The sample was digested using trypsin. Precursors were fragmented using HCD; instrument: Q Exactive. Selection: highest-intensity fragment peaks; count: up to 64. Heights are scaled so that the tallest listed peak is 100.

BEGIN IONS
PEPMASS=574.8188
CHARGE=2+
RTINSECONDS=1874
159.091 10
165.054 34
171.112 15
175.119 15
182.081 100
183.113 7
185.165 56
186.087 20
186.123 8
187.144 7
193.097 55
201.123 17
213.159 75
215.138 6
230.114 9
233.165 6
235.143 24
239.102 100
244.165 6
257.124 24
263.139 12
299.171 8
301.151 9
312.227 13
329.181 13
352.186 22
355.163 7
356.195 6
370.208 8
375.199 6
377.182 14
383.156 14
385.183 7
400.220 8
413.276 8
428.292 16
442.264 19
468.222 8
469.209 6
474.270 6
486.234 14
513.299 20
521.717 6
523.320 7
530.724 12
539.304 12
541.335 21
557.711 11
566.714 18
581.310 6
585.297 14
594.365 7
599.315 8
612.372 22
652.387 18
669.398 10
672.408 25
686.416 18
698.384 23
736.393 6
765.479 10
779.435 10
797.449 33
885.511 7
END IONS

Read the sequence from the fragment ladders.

The precursor at m/z 574.8188, charge 2+, has a neutral mass of 1147.623 Da.

Take water plus a proton (19.018) as the start and read the y series from the C-terminus:
y1 182.081: +163.063 = Y
y2 239.102: +57.021 = G
y3 352.186: +113.084 = L/I
Difference between MH+ and the last y ion: 796.44 = a gap of unknown composition

b ions, from the N-terminus, starting at a proton (1.007):
b2 213.159: +212.152 = a gap, perhaps L/I + V
b3 312.227: +99.068 = V
b4 413.276: +101.049 = T
b? 541.335: +128.059 = a gap, perhaps Q, or A + G
b? 612.372: +71.037 = A
b? 669.398: +57.026 = G
b? 797.449: +128.051 = Q
MH+ minus water minus the last b ion: 333.17 = a gap of unknown composition

Putting the steps together: (212.152 Da)VT(128.059 Da)AGQLGY. This is not a full sequence. Any L could be I.

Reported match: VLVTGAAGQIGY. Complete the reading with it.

VL weighs 212.152, for the gap of 212.152.
GA weighs 128.059, for the gap of 128.059.
Whole peptide: calculated 1147.624 Da, measured 1147.623.

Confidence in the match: 99%
Assignments: y2+ at 239.102, y1+ at 182.081, b2+ at 213.159, a2+ at 185.165, b9+ at 797.449, int AGQ at 257.124, b7+ at 612.372, y3+ at 352.186, b6+ at 541.335, int GQ at 186.087, int VT at 201.123, int IG at 171.112, int VTGA at 329.181, b3+ at 312.227, b8+ at 669.398, b9-H2O+ at 779.435, int TGA at 230.114, int TGAA at 301.151, int GQI at 299.171, b4+ at 413.276, int AGQI at 370.208, b7-H2O+ at 594.365, int VT-H2O at 183.113, b6-H2O+ at 523.320, int GQIG at 356.195